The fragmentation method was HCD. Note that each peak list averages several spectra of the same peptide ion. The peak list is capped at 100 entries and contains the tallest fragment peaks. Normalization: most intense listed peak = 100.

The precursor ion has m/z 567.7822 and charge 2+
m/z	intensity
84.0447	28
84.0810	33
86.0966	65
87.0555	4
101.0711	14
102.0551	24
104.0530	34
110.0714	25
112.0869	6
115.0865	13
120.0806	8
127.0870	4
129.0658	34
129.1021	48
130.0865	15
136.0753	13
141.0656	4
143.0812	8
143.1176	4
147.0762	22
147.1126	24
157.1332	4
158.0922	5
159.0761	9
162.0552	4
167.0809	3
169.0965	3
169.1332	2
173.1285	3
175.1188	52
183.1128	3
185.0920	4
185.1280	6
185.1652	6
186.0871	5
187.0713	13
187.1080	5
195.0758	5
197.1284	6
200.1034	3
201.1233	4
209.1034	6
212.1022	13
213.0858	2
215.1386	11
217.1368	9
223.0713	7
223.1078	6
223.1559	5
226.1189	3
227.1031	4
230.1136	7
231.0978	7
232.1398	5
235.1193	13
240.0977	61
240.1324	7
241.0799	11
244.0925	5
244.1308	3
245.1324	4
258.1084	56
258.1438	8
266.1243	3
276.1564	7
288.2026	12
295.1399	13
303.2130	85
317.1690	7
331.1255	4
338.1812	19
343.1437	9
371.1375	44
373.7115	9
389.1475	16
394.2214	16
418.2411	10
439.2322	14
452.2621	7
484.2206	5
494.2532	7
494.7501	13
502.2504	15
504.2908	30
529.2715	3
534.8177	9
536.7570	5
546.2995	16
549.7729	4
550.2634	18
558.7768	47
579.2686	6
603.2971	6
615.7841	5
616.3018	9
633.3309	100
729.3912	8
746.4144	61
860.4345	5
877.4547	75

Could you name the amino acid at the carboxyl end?
Arginine (R)

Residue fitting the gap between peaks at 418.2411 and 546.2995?
The match is glutamine (Q): gap 128.0584, residue mass 128.0586.

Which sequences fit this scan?
EQMLSQDKR
Confidence in the match: 99%

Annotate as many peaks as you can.
175.1188 (y1); 303.2130 (y2); 418.2411 (y3); 546.2995 (y4); 633.3309 (y5); 317.1690 (y5++); 746.4144 (y6); 373.7115 (y6++); 877.4547 (y7); 439.2322 (y7++); 258.1084 (b2); 389.1475 (b3); 158.0922 (y1-NH3); 529.2715 (y4-NH3); 616.3018 (y5-NH3); 729.3912 (y6-NH3); 860.4345 (y7-NH3); 494.2532 (y8-H2O++); 494.7501 (y8-NH3++); 240.0977 (b2-H2O); 241.0799 (b2-NH3); 371.1375 (b3-H2O); 484.2206 (b4-H2O); 102.0551 (a1); 230.1136 (a2); 558.7768 (p-H2O++); 173.1285 (int. LS-CO); 183.1128 (int. LS-H2O); 201.1233 (int. LS); 217.1368 (int. ML-CO); 244.0925 (int. QD); 244.1308 (int. DK); 245.1324 (int. ML); 331.1255 (int. SQD); 84.0447 (immonium E-H2O); 84.0810 (immonium K-NH3); 86.0966 (immonium L/I); 101.0711 (immonium Q); 104.0530 (immonium M); 112.0869 (immonium R-NH3)

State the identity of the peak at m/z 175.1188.
The ion at m/z 175.1188 is y1, corresponding to the last residue (R), charge 1+.